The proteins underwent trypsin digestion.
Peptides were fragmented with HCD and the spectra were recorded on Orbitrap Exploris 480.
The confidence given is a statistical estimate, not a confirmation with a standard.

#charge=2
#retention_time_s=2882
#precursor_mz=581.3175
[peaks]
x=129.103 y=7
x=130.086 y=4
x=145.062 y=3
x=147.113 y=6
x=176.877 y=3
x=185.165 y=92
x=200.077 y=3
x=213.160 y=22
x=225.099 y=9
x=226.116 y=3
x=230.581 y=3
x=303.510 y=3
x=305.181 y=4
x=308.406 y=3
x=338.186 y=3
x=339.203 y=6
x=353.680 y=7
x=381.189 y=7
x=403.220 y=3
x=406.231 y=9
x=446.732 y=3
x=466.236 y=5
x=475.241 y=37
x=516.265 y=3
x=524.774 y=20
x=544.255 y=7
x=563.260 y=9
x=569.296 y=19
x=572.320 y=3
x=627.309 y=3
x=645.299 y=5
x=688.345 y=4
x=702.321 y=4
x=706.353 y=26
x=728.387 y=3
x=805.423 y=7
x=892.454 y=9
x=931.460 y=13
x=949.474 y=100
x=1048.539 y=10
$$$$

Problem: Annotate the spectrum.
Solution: 147.113 y1; 305.181 y3; 406.231 y4; 569.296 y5; 706.353 y6; 353.680 y6^2; 805.423 y7; 892.454 y8; 446.732 y8^2; 949.474 y9; 475.241 y9^2; 1048.539 y10; 524.774 y10^2; 213.160 b2; 129.103 y1-H2O; 130.086 y1-NH3; 688.345 y6-H2O; 931.460 y9-H2O; 466.236 y9-H2O^2; 516.265 y10-NH3^2; 339.203 b4-H2O; 185.165 a2; 145.062 internal GS; 381.189 internal GSVH

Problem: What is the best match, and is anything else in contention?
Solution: LVGSVHYTGTK (prob. 99%)

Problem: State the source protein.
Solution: Secretory-abundant heat soluble protein 2 (SAHS2, J7MAN2, Ramazzottius varieornatus), residues 126 to 136.

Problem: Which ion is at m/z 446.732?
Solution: m/z 446.732 is labelled y8^2, which refers to the last 8 residues (SVHYTGTK), charge 2+.

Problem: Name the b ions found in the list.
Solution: b2.

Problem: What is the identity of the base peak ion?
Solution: The peak at m/z 949.474 belongs to y9, i.e. the last 9 residues (GSVHYTGTK), charge 1+.